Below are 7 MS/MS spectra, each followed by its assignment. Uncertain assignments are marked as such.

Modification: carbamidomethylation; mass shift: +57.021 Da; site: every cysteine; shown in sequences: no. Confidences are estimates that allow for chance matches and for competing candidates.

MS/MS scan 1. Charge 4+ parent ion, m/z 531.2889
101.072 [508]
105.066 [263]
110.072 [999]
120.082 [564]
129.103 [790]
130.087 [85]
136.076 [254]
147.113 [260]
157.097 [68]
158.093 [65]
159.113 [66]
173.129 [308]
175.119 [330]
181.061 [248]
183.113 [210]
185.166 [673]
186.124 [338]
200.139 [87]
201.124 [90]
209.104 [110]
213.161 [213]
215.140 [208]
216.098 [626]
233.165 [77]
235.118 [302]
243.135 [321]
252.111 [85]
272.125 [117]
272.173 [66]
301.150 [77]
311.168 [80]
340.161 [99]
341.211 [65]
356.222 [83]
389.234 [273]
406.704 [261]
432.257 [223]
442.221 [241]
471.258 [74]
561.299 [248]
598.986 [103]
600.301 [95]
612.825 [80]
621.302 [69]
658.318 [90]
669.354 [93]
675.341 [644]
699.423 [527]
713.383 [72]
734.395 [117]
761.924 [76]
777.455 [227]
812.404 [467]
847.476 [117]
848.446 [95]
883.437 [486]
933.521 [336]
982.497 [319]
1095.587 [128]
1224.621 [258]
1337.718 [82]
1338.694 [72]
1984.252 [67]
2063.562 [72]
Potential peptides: {"ISQVGDGKIEIVAHNELSGR": "99%"}
Mods: none
Theoretical neutral mass: 2121.1178 Da
Mass error: +4.1 ppm
Species: Neurospora crassa
Peaks accounted for:
101.072 [508] <imm Q>
105.066 [263] <?>
110.072 [999] <imm H>
120.082 [564] <?>
129.103 [790] <?>
130.087 [85] <?>
136.076 [254] <?>
147.113 [260] <?>
157.097 [68] <?>
158.093 [65] <y1-NH3>
159.113 [66] <?>
173.129 [308] <a2>
175.119 [330] <y1>
181.061 [248] <?>
183.113 [210] <b2-H2O>
185.166 [673] <?>
186.124 [338] <?>
200.139 [87] <?>
201.124 [90] <b2>
209.104 [110] <?>
213.161 [213] <?>
215.140 [208] <?>
216.098 [626] <?>
233.165 [77] <?>
235.118 [302] <?>
243.135 [321] <?>
252.111 [85] <?>
272.125 [117] <internal VGD>
272.173 [66] <?>
301.150 [77] <internal DGK>
311.168 [80] <b3-H2O>
340.161 [99] <?>
341.211 [65] <?>
356.222 [83] <?>
389.234 [273] <?>
406.704 [261] <y7++>
432.257 [223] <y4>
442.221 [241] <y8++>
471.258 [74] <?>
561.299 [248] <y5>
598.986 [103] <?>
600.301 [95] <b6>
612.825 [80] <y11++>
621.302 [69] <?>
658.318 [90] <y6-NH3>
669.354 [93] <y12++>
675.341 [644] <y6>
699.423 [527] <?>
713.383 [72] <?>
734.395 [117] <?>
761.924 [76] <y14++>
777.455 [227] <?>
812.404 [467] <y7>
847.476 [117] <?>
848.446 [95] <?>
883.437 [486] <y8>
933.521 [336] <?>
982.497 [319] <y9>
1095.587 [128] <y10>
1224.621 [258] <y11>
1337.718 [82] <y12>
1338.694 [72] <?>
1984.252 [67] <?>
2063.562 [72] <?>

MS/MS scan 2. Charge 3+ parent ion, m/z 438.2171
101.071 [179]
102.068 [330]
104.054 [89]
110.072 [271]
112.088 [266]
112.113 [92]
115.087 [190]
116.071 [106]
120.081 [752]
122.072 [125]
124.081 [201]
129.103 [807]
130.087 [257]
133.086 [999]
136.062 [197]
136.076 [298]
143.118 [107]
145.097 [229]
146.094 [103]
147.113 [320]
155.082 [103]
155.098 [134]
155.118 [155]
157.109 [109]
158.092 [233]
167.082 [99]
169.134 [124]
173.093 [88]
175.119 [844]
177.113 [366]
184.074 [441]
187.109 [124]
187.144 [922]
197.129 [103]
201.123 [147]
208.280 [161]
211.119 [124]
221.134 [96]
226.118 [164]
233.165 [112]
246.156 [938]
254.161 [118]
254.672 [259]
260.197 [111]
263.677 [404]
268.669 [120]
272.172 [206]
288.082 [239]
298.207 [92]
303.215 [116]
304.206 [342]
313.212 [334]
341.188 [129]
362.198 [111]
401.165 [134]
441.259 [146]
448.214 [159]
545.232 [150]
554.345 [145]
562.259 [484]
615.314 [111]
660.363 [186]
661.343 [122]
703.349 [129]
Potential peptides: {"RKSS[Phospho]LVNSDAR": "70%", "RKS[Phospho]SLVNSDAR": "30%"}
Species: Neurospora crassa
Peaks accounted for (first sequence):
101.071 [179] <?>
102.068 [330] <?>
104.054 [89] <?>
110.072 [271] <?>
112.088 [266] <imm R-NH3>
112.113 [92] <?>
115.087 [190] <?>
116.071 [106] <?>
120.081 [752] <?>
122.072 [125] <?>
124.081 [201] <?>
129.103 [807] <?>
130.087 [257] <?>
133.086 [999] <?>
136.062 [197] <?>
136.076 [298] <?>
143.118 [107] <?>
145.097 [229] <?>
146.094 [103] <?>
147.113 [320] <?>
155.082 [103] <?>
155.098 [134] <?>
155.118 [155] <?>
157.109 [109] <y1-H2O>
158.092 [233] <y1-NH3>
167.082 [99] <?>
169.134 [124] <?>
173.093 [88] <?>
175.119 [844] <y1>
177.113 [366] <?>
184.074 [441] <?>
187.109 [124] <?>
187.144 [922] <?>
197.129 [103] <?>
201.123 [147] <?>
208.280 [161] <?>
211.119 [124] <?>
221.134 [96] <b4-H3PO4++>
226.118 [164] <?>
233.165 [112] <?>
246.156 [938] <y2>
254.161 [118] <?>
254.672 [259] <?>
260.197 [111] <?>
263.677 [404] <?>
268.669 [120] <?>
272.172 [206] <?>
288.082 [239] <?>
298.207 [92] <?>
303.215 [116] <?>
304.206 [342] <?>
313.212 [334] <?>
341.188 [129] <?>
362.198 [111] <?>
401.165 [134] <?>
441.259 [146] <b4-H3PO4>
448.214 [159] <y4>
545.232 [150] <y5-NH3>
554.345 [145] <b5-H3PO4>
562.259 [484] <y5>
615.314 [111] <?>
660.363 [186] <?>
661.343 [122] <?>
703.349 [129] <?>

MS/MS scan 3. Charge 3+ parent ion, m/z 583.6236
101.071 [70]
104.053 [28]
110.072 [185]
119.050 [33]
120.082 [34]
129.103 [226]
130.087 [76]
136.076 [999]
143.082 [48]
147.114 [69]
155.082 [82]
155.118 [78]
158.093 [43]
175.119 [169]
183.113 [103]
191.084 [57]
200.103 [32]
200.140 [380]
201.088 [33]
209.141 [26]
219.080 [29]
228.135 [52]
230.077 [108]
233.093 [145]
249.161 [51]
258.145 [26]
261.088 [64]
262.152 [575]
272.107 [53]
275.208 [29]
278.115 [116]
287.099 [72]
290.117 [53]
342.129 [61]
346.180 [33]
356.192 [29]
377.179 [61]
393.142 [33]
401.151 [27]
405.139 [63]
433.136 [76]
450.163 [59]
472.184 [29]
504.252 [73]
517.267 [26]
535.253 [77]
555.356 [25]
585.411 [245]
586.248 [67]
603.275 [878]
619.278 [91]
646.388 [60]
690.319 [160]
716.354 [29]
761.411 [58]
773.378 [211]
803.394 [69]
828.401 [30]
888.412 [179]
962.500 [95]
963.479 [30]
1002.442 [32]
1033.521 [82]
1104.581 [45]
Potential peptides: {"NLQASMAASNDATQAKK": "90%"}
Mods: none
Theoretical neutral mass: 1747.8523 Da
Mass error: -1.9 ppm
Species: Neurospora crassa
Peaks accounted for:
101.071 [70] <imm Q>
104.053 [28] <imm M>
110.072 [185] <?>
119.050 [33] <?>
120.082 [34] <?>
129.103 [226] <y1-H2O>
130.087 [76] <y1-NH3>
136.076 [999] <?>
143.082 [48] <?>
147.114 [69] <y1>
155.082 [82] <?>
155.118 [78] <?>
158.093 [43] <?>
175.119 [169] <?>
183.113 [103] <?>
191.084 [57] <?>
200.103 [32] <?>
200.140 [380] <a2>
201.088 [33] <?>
209.141 [26] <?>
219.080 [29] <?>
228.135 [52] <b2>
230.077 [108] <?>
233.093 [145] <?>
249.161 [51] <?>
258.145 [26] <?>
261.088 [64] <?>
262.152 [575] <?>
272.107 [53] <?>
275.208 [29] <y2>
278.115 [116] <?>
287.099 [72] <?>
290.117 [53] <?>
342.129 [61] <?>
346.180 [33] <?>
356.192 [29] <b3>
377.179 [61] <?>
393.142 [33] <?>
401.151 [27] <?>
405.139 [63] <?>
433.136 [76] <?>
450.163 [59] <?>
472.184 [29] <?>
504.252 [73] <?>
517.267 [26] <y10++>
535.253 [77] <?>
555.356 [25] <?>
585.411 [245] <?>
586.248 [67] <?>
603.275 [878] <?>
619.278 [91] <?>
646.388 [60] <y6>
690.319 [160] <?>
716.354 [29] <?>
761.411 [58] <y7>
773.378 [211] <?>
803.394 [69] <?>
828.401 [30] <?>
888.412 [179] <?>
962.500 [95] <y9>
963.479 [30] <?>
1002.442 [32] <?>
1033.521 [82] <y10>
1104.581 [45] <y11>

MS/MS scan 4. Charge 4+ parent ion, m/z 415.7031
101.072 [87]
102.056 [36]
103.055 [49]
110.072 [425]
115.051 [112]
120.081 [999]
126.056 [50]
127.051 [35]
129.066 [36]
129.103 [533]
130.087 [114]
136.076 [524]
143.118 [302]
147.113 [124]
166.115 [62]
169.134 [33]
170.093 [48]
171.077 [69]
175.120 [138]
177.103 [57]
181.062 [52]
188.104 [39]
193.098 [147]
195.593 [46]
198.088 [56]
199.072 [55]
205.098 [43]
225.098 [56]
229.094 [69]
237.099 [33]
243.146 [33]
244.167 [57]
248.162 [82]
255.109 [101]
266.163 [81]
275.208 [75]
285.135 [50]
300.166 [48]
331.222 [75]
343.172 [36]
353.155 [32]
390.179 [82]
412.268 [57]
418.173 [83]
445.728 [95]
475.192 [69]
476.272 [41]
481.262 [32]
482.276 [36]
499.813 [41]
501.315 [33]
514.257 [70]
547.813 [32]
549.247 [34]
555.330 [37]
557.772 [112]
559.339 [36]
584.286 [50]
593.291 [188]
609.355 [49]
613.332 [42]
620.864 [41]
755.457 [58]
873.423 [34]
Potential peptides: {"FGGGGVASHSATNADRR": "90%"}
Mods: none
Theoretical neutral mass: 1658.7873 Da
Mass error: -2.4 ppm
Species: Neurospora crassa
Peaks accounted for:
101.072 [87] <?>
102.056 [36] <?>
103.055 [49] <?>
110.072 [425] <imm H>
115.051 [112] <?>
120.081 [999] <imm F>
126.056 [50] <?>
127.051 [35] <?>
129.066 [36] <?>
129.103 [533] <?>
130.087 [114] <?>
136.076 [524] <?>
143.118 [302] <?>
147.113 [124] <?>
166.115 [62] <y2++>
169.134 [33] <?>
170.093 [48] <?>
171.077 [69] <?>
175.120 [138] <y1>
177.103 [57] <a2>
181.062 [52] <?>
188.104 [39] <?>
193.098 [147] <?>
195.593 [46] <?>
198.088 [56] <?>
199.072 [55] <?>
205.098 [43] <b2>
225.098 [56] <?>
229.094 [69] <internal GGGG>
237.099 [33] <?>
243.146 [33] <?>
244.167 [57] <?>
248.162 [82] <?>
255.109 [101] <?>
266.163 [81] <?>
275.208 [75] <?>
285.135 [50] <?>
300.166 [48] <?>
331.222 [75] <y2>
343.172 [36] <y9+++>
353.155 [32] <?>
390.179 [82] <?>
412.268 [57] <?>
418.173 [83] <?>
445.728 [95] <y8++>
475.192 [69] <?>
476.272 [41] <?>
481.262 [32] <?>
482.276 [36] <?>
499.813 [41] <?>
501.315 [33] <?>
514.257 [70] <y9++>
547.813 [32] <?>
549.247 [34] <?>
555.330 [37] <?>
557.772 [112] <y10++>
559.339 [36] <?>
584.286 [50] <y11-H2O++>
593.291 [188] <y11++>
609.355 [49] <?>
613.332 [42] <?>
620.864 [41] <?>
755.457 [58] <?>
873.423 [34] <y8-NH3>

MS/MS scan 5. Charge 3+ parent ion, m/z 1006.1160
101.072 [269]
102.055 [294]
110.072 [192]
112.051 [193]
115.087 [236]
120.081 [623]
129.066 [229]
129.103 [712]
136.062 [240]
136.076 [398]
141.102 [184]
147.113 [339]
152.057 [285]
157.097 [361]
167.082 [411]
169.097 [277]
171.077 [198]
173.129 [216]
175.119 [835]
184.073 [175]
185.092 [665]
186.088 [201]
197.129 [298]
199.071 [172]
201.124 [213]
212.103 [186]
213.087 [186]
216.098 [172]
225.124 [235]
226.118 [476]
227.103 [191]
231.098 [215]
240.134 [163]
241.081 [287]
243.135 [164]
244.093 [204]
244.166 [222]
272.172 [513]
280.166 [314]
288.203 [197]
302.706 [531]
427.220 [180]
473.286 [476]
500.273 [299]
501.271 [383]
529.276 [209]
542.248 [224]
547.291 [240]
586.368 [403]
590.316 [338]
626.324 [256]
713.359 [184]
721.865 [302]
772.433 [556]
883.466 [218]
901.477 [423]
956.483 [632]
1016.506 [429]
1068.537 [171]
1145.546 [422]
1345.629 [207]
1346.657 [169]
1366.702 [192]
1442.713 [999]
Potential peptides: {"S[Phospho]ATRTNGDSTESSSLPSLEDEGEIGQLR": "25%", "SATRTNGDS[Phospho]TESSSLPSLEDEGEIGQLR": "15%", "SATRT[Phospho]NGDSTESSSLPSLEDEGEIGQLR": "15%", "SAT[Phospho]RTNGDSTESSSLPSLEDEGEIGQLR": "15%", "something else": "30%"}
Peaks accounted for (first sequence):
101.072 [269] <imm Q>
102.055 [294] <imm E>
110.072 [192] <?>
112.051 [193] <?>
115.087 [236] <?>
120.081 [623] <?>
129.066 [229] <?>
129.103 [712] <?>
136.062 [240] <?>
136.076 [398] <?>
141.102 [184] <?>
147.113 [339] <?>
152.057 [285] <?>
157.097 [361] <?>
167.082 [411] <?>
169.097 [277] <?>
171.077 [198] <?>
173.129 [216] <?>
175.119 [835] <y1>
184.073 [175] <?>
185.092 [665] <?>
186.088 [201] <?>
197.129 [298] <?>
199.071 [172] <?>
201.124 [213] <?>
212.103 [186] <?>
213.087 [186] <?>
216.098 [172] <?>
225.124 [235] <?>
226.118 [476] <?>
227.103 [191] <?>
231.098 [215] <?>
240.134 [163] <?>
241.081 [287] <?>
243.135 [164] <?>
244.093 [204] <?>
244.166 [222] <?>
272.172 [513] <?>
280.166 [314] <?>
288.203 [197] <y2>
302.706 [531] <?>
427.220 [180] <internal PSLE>
473.286 [476] <y4>
500.273 [299] <?>
501.271 [383] <?>
529.276 [209] <?>
542.248 [224] <internal PSLED>
547.291 [240] <?>
586.368 [403] <y5>
590.316 [338] <?>
626.324 [256] <?>
713.359 [184] <?>
721.865 [302] <y13++>
772.433 [556] <y7>
883.466 [218] <y8-H2O>
901.477 [423] <y8>
956.483 [632] <?>
1016.506 [429] <y9>
1068.537 [171] <?>
1145.546 [422] <y10>
1345.629 [207] <?>
1346.657 [169] <?>
1366.702 [192] <?>
1442.713 [999] <y13>

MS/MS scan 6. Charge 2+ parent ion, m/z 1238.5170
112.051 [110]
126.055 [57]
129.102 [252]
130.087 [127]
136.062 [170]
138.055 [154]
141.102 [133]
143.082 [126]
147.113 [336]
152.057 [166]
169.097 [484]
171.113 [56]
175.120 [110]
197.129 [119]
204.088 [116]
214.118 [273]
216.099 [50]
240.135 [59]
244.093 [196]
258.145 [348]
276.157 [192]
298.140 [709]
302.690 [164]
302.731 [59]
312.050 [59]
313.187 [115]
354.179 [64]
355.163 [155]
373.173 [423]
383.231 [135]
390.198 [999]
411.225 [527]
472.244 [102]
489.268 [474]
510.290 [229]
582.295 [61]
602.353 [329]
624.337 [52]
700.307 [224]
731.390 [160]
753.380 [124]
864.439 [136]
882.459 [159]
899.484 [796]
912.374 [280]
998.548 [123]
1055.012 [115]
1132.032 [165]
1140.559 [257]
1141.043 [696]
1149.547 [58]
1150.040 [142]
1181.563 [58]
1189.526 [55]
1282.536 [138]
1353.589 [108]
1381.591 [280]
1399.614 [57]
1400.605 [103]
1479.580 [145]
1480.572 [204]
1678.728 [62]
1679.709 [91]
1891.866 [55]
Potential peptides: {"GDSS[Phospho]AGSRPDSAT[Phospho]EVPAELVNEK": "20%", "GDSS[Phospho]AGSRPDS[Phospho]ATEVPAELVNEK": "20%", "GDS[Phospho]SAGSRPDSAT[Phospho]EVPAELVNEK": "20%", "GDS[Phospho]SAGSRPDS[Phospho]ATEVPAELVNEK": "15%", "something else": "25%"}
Peaks accounted for (first sequence):
112.051 [110] <?>
126.055 [57] <?>
129.102 [252] <y1-H2O>
130.087 [127] <y1-NH3>
136.062 [170] <?>
138.055 [154] <?>
141.102 [133] <internal PA-CO>
143.082 [126] <?>
147.113 [336] <y1>
152.057 [166] <?>
169.097 [484] <internal PA>
171.113 [56] <?>
175.120 [110] <?>
197.129 [119] <internal VP>
204.088 [116] <?>
214.118 [273] <internal VN>
216.099 [50] <internal AGS>
240.135 [59] <?>
244.093 [196] <internal NE>
258.145 [348] <y2-H2O>
276.157 [192] <y2>
298.140 [709] <internal PAE>
302.690 [164] <?>
302.731 [59] <?>
312.050 [59] <?>
313.187 [115] <?>
354.179 [64] <?>
355.163 [155] <?>
373.173 [423] <y3-NH3>
383.231 [135] <?>
390.198 [999] <y3>
411.225 [527] <internal PAEL>
472.244 [102] <y4-NH3>
489.268 [474] <y4>
510.290 [229] <internal PAELV>
582.295 [61] <?>
602.353 [329] <y5>
624.337 [52] <internal PAELVN>
700.307 [224] <b8-H3PO4>
731.390 [160] <y6>
753.380 [124] <?>
864.439 [136] <?>
882.459 [159] <y8-NH3>
899.484 [796] <y8>
912.374 [280] <b10-H3PO4>
998.548 [123] <y9>
1055.012 [115] <?>
1132.032 [165] <?>
1140.559 [257] <?>
1141.043 [696] <?>
1149.547 [58] <?>
1150.040 [142] <?>
1181.563 [58] <?>
1189.526 [55] <precursor-H3PO4++>
1282.536 [138] <?>
1353.589 [108] <?>
1381.591 [280] <?>
1399.614 [57] <?>
1400.605 [103] <?>
1479.580 [145] <b15-H3PO4>
1480.572 [204] <b15-H3PO4 iso1>
1678.728 [62] <?>
1679.709 [91] <?>
1891.866 [55] <?>

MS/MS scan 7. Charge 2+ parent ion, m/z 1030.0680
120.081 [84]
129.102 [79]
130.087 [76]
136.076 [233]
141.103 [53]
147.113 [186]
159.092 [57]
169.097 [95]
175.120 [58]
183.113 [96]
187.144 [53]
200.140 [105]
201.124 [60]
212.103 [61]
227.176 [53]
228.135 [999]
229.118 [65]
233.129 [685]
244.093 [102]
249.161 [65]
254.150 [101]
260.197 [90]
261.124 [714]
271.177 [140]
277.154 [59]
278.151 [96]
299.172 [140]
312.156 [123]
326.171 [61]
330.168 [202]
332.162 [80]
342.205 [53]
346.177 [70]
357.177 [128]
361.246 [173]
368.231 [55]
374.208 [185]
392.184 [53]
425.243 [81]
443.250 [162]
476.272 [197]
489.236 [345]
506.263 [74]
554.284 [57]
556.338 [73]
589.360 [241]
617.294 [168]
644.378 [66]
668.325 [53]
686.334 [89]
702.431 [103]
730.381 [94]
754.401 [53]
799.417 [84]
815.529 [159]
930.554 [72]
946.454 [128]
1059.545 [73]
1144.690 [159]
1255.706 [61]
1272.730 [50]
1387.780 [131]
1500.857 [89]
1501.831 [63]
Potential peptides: {"GGLAPYLDQITDLILDTIK": "99%"}
Mods: none
Theoretical neutral mass: 2058.1249 Da
Mass error: -1.7 ppm
Species: Neurospora crassa
Peaks accounted for:
120.081 [84] <?>
129.102 [79] <y1-H2O>
130.087 [76] <y1-NH3>
136.076 [233] <imm Y>
141.103 [53] <?>
147.113 [186] <y1>
159.092 [57] <?>
169.097 [95] <?>
175.120 [58] <?>
183.113 [96] <?>
187.144 [53] <?>
200.140 [105] <a3>
201.124 [60] <?>
212.103 [61] <?>
227.176 [53] <?>
228.135 [999] <b3>
229.118 [65] <?>
233.129 [685] <?>
244.093 [102] <?>
249.161 [65] <?>
254.150 [101] <?>
260.197 [90] <y2>
261.124 [714] <?>
271.177 [140] <a4>
277.154 [59] <?>
278.151 [96] <?>
299.172 [140] <b4>
312.156 [123] <internal ITD-H2O>
326.171 [61] <?>
330.168 [202] <internal ITD>
332.162 [80] <internal APY>
342.205 [53] <internal DLI>
346.177 [70] <?>
357.177 [128] <internal LDQ>
361.246 [173] <y3>
368.231 [55] <?>
374.208 [185] <internal PYL>
392.184 [53] <internal YLD>
425.243 [81] <?>
443.250 [162] <internal ITDL>
476.272 [197] <y4>
489.236 [345] <internal PYLD>
506.263 [74] <?>
554.284 [57] <?>
556.338 [73] <?>
589.360 [241] <y5>
617.294 [168] <internal PYLDQ>
644.378 [66] <?>
668.325 [53] <?>
686.334 [89] <?>
702.431 [103] <y6>
730.381 [94] <internal PYLDQI>
754.401 [53] <?>
799.417 [84] <?>
815.529 [159] <y7>
930.554 [72] <y8>
946.454 [128] <?>
1059.545 [73] <?>
1144.690 [159] <y10>
1255.706 [61] <y11-NH3>
1272.730 [50] <y11>
1387.780 [131] <y12>
1500.857 [89] <y13>
1501.831 [63] <?>

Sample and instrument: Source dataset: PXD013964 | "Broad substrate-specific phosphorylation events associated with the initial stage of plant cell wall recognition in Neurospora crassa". Biological source: Neurospora crassa. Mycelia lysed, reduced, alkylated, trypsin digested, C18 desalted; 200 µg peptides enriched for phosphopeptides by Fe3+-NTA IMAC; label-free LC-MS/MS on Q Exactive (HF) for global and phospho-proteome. Digestion protease: trypsin.